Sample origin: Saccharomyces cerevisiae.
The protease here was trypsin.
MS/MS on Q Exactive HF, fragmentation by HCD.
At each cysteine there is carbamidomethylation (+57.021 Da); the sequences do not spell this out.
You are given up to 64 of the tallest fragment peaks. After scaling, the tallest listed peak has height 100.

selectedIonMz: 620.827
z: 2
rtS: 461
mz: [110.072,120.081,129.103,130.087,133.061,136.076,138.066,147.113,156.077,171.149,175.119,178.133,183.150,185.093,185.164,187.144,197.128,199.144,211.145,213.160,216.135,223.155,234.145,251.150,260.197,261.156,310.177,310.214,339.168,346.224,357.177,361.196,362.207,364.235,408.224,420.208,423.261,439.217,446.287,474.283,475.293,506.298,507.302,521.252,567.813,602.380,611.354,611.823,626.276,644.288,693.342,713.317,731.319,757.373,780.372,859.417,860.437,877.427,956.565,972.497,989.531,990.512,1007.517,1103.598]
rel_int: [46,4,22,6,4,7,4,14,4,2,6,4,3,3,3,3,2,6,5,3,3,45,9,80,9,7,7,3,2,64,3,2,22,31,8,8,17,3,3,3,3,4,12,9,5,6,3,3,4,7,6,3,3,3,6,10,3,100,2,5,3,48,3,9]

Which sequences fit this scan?
1. HLIPSATTGESK | 0.99

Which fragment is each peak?
147.113	y1
234.145	y2
420.208	y4
521.252	y5
693.342	y7
780.372	y8
877.427	y9
439.217	y9++
990.512	y10
1103.598	y11
251.150	b2
364.235	b3
1007.517	b10
129.103	y1-H2O
130.087	y1-NH3
216.135	y2-H2O
859.417	y9-H2O
972.497	y10-H2O
346.224	b3-H2O
223.155	a2
611.823	prec-H2O++
183.150	int(IP-CO)
185.093	int(PS)
211.145	int(IP)
357.177	int(PSAT)
110.072	H immonium

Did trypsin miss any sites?
No.

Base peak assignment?
At m/z 877.427 the ion is y9, which denotes the last 9 residues (PSATTGESK), charge 1+.

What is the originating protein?
Protein BMH1 (BMH1, P29311), residues 109 to 120 (not unique: other genes encoding it, 1).